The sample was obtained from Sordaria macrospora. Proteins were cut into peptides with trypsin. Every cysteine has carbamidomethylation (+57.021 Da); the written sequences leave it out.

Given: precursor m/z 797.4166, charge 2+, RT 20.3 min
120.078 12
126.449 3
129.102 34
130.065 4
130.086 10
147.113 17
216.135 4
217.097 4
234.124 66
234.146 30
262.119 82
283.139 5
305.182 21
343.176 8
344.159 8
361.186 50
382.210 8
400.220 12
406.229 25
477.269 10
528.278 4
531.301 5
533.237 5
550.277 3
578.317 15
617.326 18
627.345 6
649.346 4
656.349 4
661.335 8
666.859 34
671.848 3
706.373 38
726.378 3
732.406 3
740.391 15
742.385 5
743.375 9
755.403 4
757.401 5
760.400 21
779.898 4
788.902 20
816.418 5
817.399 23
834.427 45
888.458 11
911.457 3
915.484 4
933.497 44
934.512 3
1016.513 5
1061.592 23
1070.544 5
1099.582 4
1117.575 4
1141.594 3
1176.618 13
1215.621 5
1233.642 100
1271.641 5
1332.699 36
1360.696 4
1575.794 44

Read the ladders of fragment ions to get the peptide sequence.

With m/z 797.4166 and charge 2+, the precursor has a neutral mass of 1592.819 Da.

Take water plus a proton (19.018) as the start and read the y series from the C-terminus:
y1 147.113: +128.095 = K
y2 234.146: +87.033 = S
y3 305.182: +71.036 = A
y4 406.229: +101.047 = T
y5 477.269: +71.040 = A
y6 578.317: +101.048 = T
y7 649.346: +71.029 = A
y8 706.373: +57.027 = G
y9 834.427: +128.054 = Q
y10 933.497: +99.070 = V
y11 1061.592: +128.095 = K
y12 1176.618: +115.026 = D
y13 1233.642: +57.024 = G
y14 1332.699: +99.057 = V
Between the last y ion and the whole peptide (MH+): 261.13 = a gap (could be F + N, in either order)

b ladder from the N-terminus, baseline proton = 1.007:
b2 262.119: +261.112 = a gap (could be F + N, in either order)
b3 361.186: +99.067 = V
b5 533.237: +172.051 = a gap (could be D + G, in either order)
b6 661.335: +128.098 = K
b7 760.400: +99.065 = V
b8 888.458: +128.058 = Q
b 1016.513: +128.055 = a gap (could be Q, or A + G, in either order)
b 1117.575: +101.062 = T
b 1360.696: +243.121 = a gap (could be D + K, or R + S, in either order)
Going from the last b ion to the whole peptide (MH+ minus water): 215.12 = a gap (could be K + S, in either order)

What the steps support is <gap 261.112>VGDKVQGATATASK; they leave the rest open.

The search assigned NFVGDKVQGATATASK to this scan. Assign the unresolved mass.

- NF: calculated 261.111, observed 261.112
Total: 1592.816 Da calculated, 1592.819 Da from the precursor.

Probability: 99%
Interpreted peaks:
120.078,imm F
129.102,y1-H2O
130.086,y1-NH3
147.113,y1
216.135,y2-H2O
234.124,a2
234.146,y2
262.119,b2
305.182,y3
343.176,b3-H2O
344.159,b3-NH3
361.186,b3
400.220,int VGDK
406.229,y4
477.269,y5
531.301,y11++
533.237,b5
550.277,b11-H2O++
578.317,y6
617.326,y13++
649.346,y7
661.335,b6
666.859,y14++
671.848,b14-H2O++
706.373,y8
732.406,a7
740.391,y15++
742.385,b7-H2O
743.375,b7-NH3
760.400,b7
788.902,parent-NH3++
816.418,y9-H2O
817.399,y9-NH3
834.427,y9
888.458,b8
915.484,y10-H2O
933.497,y10
1016.513,b10
1061.592,y11
1117.575,b11
1176.618,y12
1215.621,y13-H2O
1233.642,y13
1271.641,b13-H2O
1332.699,y14
1360.696,b14